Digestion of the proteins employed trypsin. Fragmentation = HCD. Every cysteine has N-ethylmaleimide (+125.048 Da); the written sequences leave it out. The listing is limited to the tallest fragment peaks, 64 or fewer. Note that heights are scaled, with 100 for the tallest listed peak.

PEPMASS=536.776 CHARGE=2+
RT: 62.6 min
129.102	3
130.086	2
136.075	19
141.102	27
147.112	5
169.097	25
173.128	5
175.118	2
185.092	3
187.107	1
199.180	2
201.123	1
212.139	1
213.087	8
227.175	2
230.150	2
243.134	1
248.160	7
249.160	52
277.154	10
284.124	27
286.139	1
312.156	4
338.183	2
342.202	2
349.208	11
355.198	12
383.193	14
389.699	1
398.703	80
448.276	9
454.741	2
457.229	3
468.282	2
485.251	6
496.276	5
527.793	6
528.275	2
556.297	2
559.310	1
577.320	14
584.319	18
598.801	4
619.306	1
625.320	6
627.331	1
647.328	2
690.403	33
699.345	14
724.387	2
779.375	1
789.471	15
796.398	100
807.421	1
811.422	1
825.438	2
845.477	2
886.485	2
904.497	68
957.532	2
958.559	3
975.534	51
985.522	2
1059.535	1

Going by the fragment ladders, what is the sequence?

At charge 2+, a precursor m/z of 536.776 gives a neutral mass of 1071.537 Da.

Take water plus a proton (19.018) as the start and read the y series from the C-terminus:
y1 175.118: +156.100 = R
y2 338.183: +163.065 = Y
y3 485.251: +147.068 = F
y4 584.319: +99.068 = V
y5 699.345: +115.026 = D
y6 796.398: +97.053 = P
Whole peptide (MH+) minus the last y ion: 276.15 = a gap that fits L/I + Y (order open)

That gives <276.15>PDVFYR; these steps do not settle the rest.

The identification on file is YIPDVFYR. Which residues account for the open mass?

276.15 = YI (calculated 276.147)
Whole peptide: calculated 1071.539 Da, measured 1071.537.

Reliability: very strong, 99%
Explained peaks:
136.08,imm(Y)
175.12,y1
185.09,internal PD-CO
213.09,internal PD
249.16,a2
277.15,b2
312.16,internal PDV
338.18,y2
389.70,y6-H2O++
398.70,y6++
485.25,y3
584.32,y4
699.35,y5
779.38,y6-NH3
796.40,y6